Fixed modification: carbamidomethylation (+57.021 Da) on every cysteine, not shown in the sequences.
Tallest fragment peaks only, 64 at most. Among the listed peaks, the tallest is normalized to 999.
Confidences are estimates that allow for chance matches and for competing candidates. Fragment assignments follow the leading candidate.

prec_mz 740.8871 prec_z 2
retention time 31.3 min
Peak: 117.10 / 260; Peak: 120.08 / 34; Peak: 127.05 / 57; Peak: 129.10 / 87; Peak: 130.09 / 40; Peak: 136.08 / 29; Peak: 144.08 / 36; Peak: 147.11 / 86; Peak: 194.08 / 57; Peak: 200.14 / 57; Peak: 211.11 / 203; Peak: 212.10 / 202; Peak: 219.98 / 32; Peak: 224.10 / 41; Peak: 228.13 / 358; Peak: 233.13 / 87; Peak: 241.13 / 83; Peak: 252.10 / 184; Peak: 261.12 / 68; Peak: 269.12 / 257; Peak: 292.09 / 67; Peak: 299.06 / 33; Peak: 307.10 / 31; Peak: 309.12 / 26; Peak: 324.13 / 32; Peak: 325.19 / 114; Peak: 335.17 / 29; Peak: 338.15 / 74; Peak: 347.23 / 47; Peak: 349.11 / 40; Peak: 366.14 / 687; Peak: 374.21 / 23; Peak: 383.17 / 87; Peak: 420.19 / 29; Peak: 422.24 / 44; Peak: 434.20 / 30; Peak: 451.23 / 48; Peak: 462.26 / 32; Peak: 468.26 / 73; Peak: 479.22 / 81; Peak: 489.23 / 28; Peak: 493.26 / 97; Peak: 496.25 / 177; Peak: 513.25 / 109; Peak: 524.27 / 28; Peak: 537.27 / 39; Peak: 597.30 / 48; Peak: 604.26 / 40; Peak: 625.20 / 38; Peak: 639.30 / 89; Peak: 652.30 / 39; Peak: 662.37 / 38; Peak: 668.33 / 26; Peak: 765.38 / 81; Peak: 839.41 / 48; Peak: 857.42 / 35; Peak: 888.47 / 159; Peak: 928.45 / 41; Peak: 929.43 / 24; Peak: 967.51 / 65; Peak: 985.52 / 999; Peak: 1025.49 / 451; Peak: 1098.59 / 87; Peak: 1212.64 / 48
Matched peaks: -
ID: none found
Neutral mass: 1479.760 Da

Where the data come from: The sample originates from Homo sapiens. Conditions of this sample: material: HDL from plasma; clinical group: hemodialysis, non-diabetic. Proteins were digested with trypsin. Instrument used: Q Exactive.